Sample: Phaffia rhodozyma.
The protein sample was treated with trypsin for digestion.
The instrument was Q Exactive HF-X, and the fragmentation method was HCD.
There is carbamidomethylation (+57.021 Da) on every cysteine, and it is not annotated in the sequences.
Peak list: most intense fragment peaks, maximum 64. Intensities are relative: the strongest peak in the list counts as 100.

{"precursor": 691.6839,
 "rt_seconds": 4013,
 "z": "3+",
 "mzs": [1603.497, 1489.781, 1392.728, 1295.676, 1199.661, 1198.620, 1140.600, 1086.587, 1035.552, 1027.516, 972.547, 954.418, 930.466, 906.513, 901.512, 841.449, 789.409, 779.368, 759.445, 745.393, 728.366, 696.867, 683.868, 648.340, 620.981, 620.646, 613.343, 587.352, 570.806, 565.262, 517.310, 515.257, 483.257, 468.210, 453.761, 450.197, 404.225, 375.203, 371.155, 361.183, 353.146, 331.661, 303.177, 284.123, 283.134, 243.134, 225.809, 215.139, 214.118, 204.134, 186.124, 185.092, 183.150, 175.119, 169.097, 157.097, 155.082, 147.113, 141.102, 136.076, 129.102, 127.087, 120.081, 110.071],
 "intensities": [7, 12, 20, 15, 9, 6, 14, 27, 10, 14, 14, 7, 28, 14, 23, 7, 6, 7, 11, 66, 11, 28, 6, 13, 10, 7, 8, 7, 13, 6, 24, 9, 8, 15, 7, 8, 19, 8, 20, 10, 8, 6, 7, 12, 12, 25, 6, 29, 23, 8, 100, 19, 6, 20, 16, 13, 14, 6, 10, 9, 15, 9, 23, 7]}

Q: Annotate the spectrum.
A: 175.119 = y1 | 303.177 = y2 | 404.225 = y3 | 517.310 = y4 | 759.445 = y5 | 906.513 = y6 | 453.761 = y6^2+ | 1035.552 = y7 | 1198.620 = y8 | 1295.676 = y9 | 648.340 = y9^2+ | 1392.728 = y10 | 696.867 = y10^2+ | 1489.781 = y11 | 745.393 = y11^2+ | 930.466 = y15^2+ | 620.646 = y15^3+ | 214.118 = b2 | 186.124 = a2 | 127.087 = internal PG-CO | 155.082 = internal PG | 157.097 = internal SP-CO | 185.092 = internal SP | 215.139 = internal IT | 284.123 = internal PGE | 371.155 = internal PGES | 468.210 = internal PGESP | 565.262 = internal PGESPP | 779.368 = internal PYEFK(gg) | 120.081 = immonium F | 136.076 = immonium Y | 620.981 = y15^3+ isotope

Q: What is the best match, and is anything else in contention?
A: NVPGESPPPYEFK(gg)ITQR (prob. 0.99)